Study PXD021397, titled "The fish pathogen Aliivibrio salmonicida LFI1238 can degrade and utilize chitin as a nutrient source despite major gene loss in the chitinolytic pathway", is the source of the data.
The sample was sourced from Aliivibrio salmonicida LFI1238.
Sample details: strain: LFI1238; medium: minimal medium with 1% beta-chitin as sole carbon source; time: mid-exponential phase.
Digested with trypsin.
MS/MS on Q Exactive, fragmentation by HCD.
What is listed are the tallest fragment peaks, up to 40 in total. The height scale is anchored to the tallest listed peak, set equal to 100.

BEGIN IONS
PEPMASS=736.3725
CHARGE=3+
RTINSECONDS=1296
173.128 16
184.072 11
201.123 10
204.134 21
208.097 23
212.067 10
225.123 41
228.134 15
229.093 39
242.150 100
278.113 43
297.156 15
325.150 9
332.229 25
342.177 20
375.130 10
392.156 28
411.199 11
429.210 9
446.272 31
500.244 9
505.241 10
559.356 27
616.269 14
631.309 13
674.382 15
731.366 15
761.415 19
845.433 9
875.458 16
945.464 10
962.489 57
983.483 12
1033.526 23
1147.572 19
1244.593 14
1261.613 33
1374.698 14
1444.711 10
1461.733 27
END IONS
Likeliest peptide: LQYNNLSINNASNSDINKK(cam) - 55%; LQYNNLSINNASNSDINK(cam)K - 15%
The site of the modification is ambiguous.
Measured neutral mass: 2206.096 Da
What each peak is (first sequence): 173.128 internal LS-CO | 201.123 internal LS | 204.134 y1 | 225.123 b2-NH3 | 228.134 internal NL | 229.093 internal NN | 242.150 b2 | 278.113 internal YN | 332.229 y2 | 342.177 internal NNL | 392.156 internal YNN | 429.210 internal NNLS | 446.272 y3 | 505.241 internal YNNL | 559.356 y4 | 616.269 b5-NH3 | 631.309 y11^2 | 674.382 y5 | 731.366 y13^2 | 761.415 y6 | 875.458 y7 | 945.464 y8-NH3 | 962.489 y8 | 983.483 y17^2 | 1033.526 y9 | 1147.572 y10 | 1244.593 y11-NH3 | 1261.613 y11 | 1374.698 y12 | 1444.711 y13-NH3 | 1461.733 y13